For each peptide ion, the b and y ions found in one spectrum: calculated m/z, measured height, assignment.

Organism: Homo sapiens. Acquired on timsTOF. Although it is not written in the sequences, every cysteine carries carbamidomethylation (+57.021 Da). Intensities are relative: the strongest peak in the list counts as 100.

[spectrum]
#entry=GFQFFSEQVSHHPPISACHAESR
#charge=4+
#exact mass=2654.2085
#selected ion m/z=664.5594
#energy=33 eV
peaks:
300.148 Th, 51 (y5 2+) | 333.156 Th, 48 (b3) | 380.164 Th, 54 (y6 2+) |
462.231 Th, 35 (y4) | 480.224 Th, 58 (b4) | 564.267 Th, 85 (y10 2+) |
599.290 Th, 19 (y5) | 612.793 Th, 100 (y11 2+) | 627.293 Th, 36 (b5) |
647.796 Th, 50 (b11 2+) | 681.323 Th, 57 (y12 2+) | 716.326 Th, 66 (b12 2+) |
749.852 Th, 52 (y13 2+) | 759.320 Th, 29 (y6) | 793.368 Th, 15 (y14 2+) |
830.357 Th, 29 (y7) | 906.932 Th, 38 (y16 2+) | 917.389 Th, 28 (y8) |
971.426 Th, 58 (b8) | 971.453 Th, 54 (y17 2+) | 1014.969 Th, 50 (y18 2+) |
1070.494 Th, 26 (b9) | 1088.503 Th, 19 (y19 2+) | 1127.526 Th, 22 (y10) |
1224.579 Th, 66 (y11) | 1361.638 Th, 14 (y12) | 1498.697 Th, 28 (y13)

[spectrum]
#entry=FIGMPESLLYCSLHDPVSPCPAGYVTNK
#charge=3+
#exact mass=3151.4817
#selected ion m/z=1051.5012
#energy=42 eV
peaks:
261.160 Th, 36 (b2) | 318.181 Th, 65 (b3) | 449.222 Th, 50 (b4) |
624.335 Th, 22 (y5) | 695.345 Th, 100 (y13 2+) | 849.446 Th, 76 (y8) |
988.517 Th, 72 (b9) | 1082.993 Th, 78 (y19 2+) | 1352.641 Th, 16 (y24 2+) |
1389.683 Th, 19 (y13) | 1446.674 Th, 22 (y26 2+)

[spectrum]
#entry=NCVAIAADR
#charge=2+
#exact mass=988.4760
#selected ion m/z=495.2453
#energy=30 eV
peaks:
275.081 Th, 42 (b2) | 361.183 Th, 30 (y3) | 374.149 Th, 33 (b3) |
432.220 Th, 40 (y4) | 445.186 Th, 29 (b4) | 545.304 Th, 36 (y5) |
558.270 Th, 15 (b5) | 616.341 Th, 100 (y6) | 629.308 Th, 9 (b6) |
715.410 Th, 66 (y7) | 875.440 Th, 7 (y8)